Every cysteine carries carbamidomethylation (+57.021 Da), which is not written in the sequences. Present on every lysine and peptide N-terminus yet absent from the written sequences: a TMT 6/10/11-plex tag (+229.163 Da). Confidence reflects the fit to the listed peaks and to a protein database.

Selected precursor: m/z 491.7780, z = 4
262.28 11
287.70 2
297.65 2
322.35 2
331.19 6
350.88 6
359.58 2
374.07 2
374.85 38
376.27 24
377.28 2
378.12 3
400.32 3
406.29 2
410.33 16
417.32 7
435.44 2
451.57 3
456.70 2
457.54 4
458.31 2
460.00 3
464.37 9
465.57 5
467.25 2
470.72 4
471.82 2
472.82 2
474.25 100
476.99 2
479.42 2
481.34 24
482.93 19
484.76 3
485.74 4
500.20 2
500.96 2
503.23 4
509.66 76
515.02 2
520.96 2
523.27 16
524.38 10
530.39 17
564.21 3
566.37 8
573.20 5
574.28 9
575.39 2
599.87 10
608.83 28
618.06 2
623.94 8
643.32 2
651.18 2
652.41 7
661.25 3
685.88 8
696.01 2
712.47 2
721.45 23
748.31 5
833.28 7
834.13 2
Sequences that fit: {"TTAASGDLAQAPGAFK": "very strong, 99%"}
Elemental formula: C81[13C]8H144N20[15N]2O27 | Precursor error: +2.5 ppm | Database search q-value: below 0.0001 | Protein's organism: Mus musculus | Precursor neutral mass: 1963.083 Da | Residues whose order the peaks leave open: T2-A3, L8-Q10, P12-G13
Explained peaks: 474.25 is b8++ or y7++; 509.66 is y8++ or b9++; 374.85 is y5++; 608.83 is b11++; 376.27 is y1; 721.45 is b14++; 523.27 is y2; 410.33 is y6++; 262.28 is y2++; 599.87 is b11-H2O++; 574.28 is b4; 566.37 is y9++; 685.88 is b13++; 623.94 is y10++; 833.28 is b7; 652.41 is y11++; 331.19 is b1; 503.23 is b3; 661.25 is b5; 696.01 is y12++; 377.28 is y1 M+1; 834.13 is b7 M+1; 575.39 is b4 M+1

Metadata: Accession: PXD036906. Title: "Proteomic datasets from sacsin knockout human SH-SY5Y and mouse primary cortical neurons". This one is from Mus musculus. The digest was prepared with trypsin. Fragment ions were generated by CID. Low-resolution MS/MS; allow 0.5 m/z on fragment masses.